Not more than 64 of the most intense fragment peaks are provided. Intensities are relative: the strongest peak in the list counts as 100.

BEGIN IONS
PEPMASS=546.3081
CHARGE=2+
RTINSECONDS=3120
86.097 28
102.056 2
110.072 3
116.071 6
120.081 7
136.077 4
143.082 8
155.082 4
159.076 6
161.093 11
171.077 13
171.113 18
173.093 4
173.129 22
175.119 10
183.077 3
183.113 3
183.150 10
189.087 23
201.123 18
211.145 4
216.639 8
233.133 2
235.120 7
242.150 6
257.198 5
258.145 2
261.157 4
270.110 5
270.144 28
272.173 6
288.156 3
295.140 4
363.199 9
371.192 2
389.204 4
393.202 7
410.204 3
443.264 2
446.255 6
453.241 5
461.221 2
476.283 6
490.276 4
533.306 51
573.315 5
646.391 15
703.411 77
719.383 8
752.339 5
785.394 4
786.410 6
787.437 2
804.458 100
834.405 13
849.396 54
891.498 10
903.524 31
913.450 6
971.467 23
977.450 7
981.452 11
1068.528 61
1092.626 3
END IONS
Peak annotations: 175.12 [y1 +R]; 363.20 [y3 +ST]; 476.28 [y4 +L]; 533.31 [y5 +G]; 646.39 [y6 +L]; 703.41 [y7 +G]; 804.46 [y8 +T]; 903.52 [y9 +V]; 189.09 [b2 +ST]; 288.16 [b3 +V]; 389.20 [b4 +T]; 787.44 [y8-NH3]; 443.26 [y9-H2O 2+]; 171.08 [b2-H2O]; 270.14 [b3-H2O]; 371.19 [b4-H2O]; 161.09 [a2]; 159.08 [internal-TG]; 171.11 [internal-GL]; 173.13 [internal-TV-CO]; 183.11 [internal-TV-H2O]; 201.12 [internal-TV]; 258.15 [internal-VTG]; 86.10 [imm L/I]
Best candidate: STVTGLGLSTR
How sure: almost certain
Monoisotopic mass: 1090.5982 Da | Error: +3.1 ppm | Protein match: Zinc finger protein 362 (ZNF362, Q5T0B9) | Position in protein: 113-123 | Protein's organism: Homo sapiens | Residues whose order the peaks leave open: S1-T2, S9-T10

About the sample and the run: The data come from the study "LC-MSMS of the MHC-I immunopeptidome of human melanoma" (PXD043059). Species sampled: Homo sapiens. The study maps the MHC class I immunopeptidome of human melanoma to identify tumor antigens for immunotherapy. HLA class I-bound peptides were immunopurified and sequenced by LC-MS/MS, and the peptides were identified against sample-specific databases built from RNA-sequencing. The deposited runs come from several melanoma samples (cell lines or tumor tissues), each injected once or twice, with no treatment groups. Experimental condition: extract: MHC class I immunoprecipitated peptides. Undigested sample; no protease applied. Instrument for these spectra: orbitrap.